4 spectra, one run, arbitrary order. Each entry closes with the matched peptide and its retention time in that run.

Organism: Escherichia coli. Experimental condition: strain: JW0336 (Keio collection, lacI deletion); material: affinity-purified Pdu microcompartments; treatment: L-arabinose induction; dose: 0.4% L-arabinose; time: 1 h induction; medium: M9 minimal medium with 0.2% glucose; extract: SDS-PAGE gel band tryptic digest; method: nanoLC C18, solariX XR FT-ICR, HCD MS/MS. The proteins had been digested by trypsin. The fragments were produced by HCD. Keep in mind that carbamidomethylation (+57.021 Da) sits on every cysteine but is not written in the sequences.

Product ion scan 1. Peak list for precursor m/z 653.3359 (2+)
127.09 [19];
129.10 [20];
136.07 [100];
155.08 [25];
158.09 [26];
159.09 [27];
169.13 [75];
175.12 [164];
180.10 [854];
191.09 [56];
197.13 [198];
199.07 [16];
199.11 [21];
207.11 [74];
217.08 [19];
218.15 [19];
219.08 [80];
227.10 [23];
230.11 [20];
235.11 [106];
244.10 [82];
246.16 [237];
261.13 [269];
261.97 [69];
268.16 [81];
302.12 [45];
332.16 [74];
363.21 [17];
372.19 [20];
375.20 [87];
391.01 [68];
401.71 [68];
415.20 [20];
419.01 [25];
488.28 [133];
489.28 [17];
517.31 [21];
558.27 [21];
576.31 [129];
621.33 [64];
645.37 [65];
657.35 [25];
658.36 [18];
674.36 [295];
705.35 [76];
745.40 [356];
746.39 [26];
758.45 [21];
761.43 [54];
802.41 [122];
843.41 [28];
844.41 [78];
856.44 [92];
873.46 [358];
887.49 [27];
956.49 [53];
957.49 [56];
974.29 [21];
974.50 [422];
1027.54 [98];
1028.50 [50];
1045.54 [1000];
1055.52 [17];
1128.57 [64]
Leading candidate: LM(ox)ATQAWLEAR (firm)
Interpreted peaks: 175.12: y1 +R | 246.16: y2 +A | 375.20: y3 +E | 488.28: y4 +L | 674.36: y5 +W | 745.40: y6 +A | 873.46: y7 +Q | 974.50: y8 +T | 1045.54: y9 +A | 261.13: b2 +LM(ox) | 332.16: b3 +A | 158.09: y1-NH3 | 856.44: y7-NH3 | 956.49: y8-H2O | 957.49: y8-NH3 | 1027.54: y9-H2O | 197.13: b2-CH4SO | 268.16: b3-CH4SO | 415.20: b4-H2O | 621.33: p-CH4SO^2+ | 191.09: internal M(ox)A-CO | 219.08: internal M(ox)A | 230.11: internal TQ | 372.19: internal ATQA | 159.09: W immonium
Eluted at 18.9 min

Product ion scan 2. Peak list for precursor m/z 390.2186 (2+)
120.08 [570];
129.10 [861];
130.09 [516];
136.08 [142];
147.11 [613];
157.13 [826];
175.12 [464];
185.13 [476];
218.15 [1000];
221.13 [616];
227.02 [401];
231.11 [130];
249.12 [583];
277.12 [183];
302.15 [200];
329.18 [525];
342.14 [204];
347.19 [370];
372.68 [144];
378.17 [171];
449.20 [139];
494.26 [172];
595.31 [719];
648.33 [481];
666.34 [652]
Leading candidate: LATFEAK (firm)
Interpreted peaks: 147.11: y1 +K | 218.15: y2 +A | 347.19: y3 +E | 494.26: y4 +F | 595.31: y5 +T | 666.34: y6 +A | 185.13: b2 +LA | 129.10: y1-H2O | 130.09: y1-NH3 | 329.18: y3-H2O | 648.33: y6-H2O | 157.13: a2 | 221.13: internal TF-CO | 231.11: internal TF-H2O | 249.12: internal TF | 277.12: internal FE | 378.17: internal TFE | 449.20: internal ATFE | 120.08: F immonium
Eluted at 14.9 min

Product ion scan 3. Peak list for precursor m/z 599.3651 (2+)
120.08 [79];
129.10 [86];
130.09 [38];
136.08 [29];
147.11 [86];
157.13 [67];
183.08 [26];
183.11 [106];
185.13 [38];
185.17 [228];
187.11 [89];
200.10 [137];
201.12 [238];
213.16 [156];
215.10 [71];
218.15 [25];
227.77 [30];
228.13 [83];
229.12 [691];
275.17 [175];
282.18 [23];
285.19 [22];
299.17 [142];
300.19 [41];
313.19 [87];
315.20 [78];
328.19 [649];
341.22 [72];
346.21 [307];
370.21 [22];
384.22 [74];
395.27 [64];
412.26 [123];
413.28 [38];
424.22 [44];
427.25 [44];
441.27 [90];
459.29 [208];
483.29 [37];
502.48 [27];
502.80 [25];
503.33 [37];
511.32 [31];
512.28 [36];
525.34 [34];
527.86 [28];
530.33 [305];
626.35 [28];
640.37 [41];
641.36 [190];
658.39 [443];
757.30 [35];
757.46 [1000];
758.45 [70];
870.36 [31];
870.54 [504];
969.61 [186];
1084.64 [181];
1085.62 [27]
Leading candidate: IDVIVQALAGAK (firm)
Interpreted peaks: 147.11: y1 +K | 218.15: y2 +A | 275.17: y3 +G | 346.21: y4 +A | 459.29: y5 +L | 530.33: y6 +A | 658.39: y7 +Q | 757.46: y8 +V | 870.54: y9 +I | 969.61: y10 +V | 1084.64: y11 +D | 229.12: b2 +ID | 328.19: b3 +V | 441.27: b4 +I | 129.10: y1-H2O | 130.09: y1-NH3 | 641.36: y7-NH3 | 201.12: a2 | 300.19: a3 | 413.28: a4 | 157.13: internal AL-CO | 185.13: internal AL | 185.17: internal VI-CO | 187.11: internal DV-CO | 200.10: internal QA | 213.16: internal VI | 215.10: internal DV | 228.13: internal VQ | 299.17: internal VQA | 313.19: internal QAL | 341.22: internal IVQ | 384.22: internal QALA | 412.26: internal IVQA | 427.25: internal DVIV
Eluted at 21.2 min

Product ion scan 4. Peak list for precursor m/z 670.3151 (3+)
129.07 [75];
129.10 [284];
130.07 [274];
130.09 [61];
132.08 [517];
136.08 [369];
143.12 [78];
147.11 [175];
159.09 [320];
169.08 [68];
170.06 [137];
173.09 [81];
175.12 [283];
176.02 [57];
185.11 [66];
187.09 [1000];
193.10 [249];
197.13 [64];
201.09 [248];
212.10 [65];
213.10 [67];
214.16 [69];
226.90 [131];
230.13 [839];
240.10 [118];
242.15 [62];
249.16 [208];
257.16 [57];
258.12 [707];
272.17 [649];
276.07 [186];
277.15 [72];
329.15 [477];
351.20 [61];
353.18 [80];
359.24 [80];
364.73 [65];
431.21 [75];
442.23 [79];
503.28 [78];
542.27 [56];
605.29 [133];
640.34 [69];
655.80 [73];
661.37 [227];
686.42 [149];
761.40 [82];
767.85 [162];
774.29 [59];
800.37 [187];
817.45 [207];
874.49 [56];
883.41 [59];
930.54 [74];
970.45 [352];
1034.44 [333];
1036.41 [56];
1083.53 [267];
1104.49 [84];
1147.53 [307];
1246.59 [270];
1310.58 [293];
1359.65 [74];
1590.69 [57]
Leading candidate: AWAEQLYLSM(ox)CHEVQK (firm)
Interpreted peaks: 147.11: y1 +K | 503.28: y4 +EVQ | 640.34: y5 +H | 800.37: y6 +C | 1034.44: y8 +SM(ox) | 1147.53: y9 +L | 1310.58: y10 +Y | 655.80: y10^2+ | 258.12: b2 +AW | 129.10: y1-H2O | 130.09: y1-NH3 | 257.16: y2-H2O | 883.41: y7-CH4SO | 1083.53: y9-CH4SO | 1246.59: y10-CH4SO | 767.85: y12-NH3^2+ | 230.13: a2 | 329.15: internal AEQ | 442.23: internal AEQL | 136.08: Y immonium | 159.09: W immonium
Eluted at 18.7 min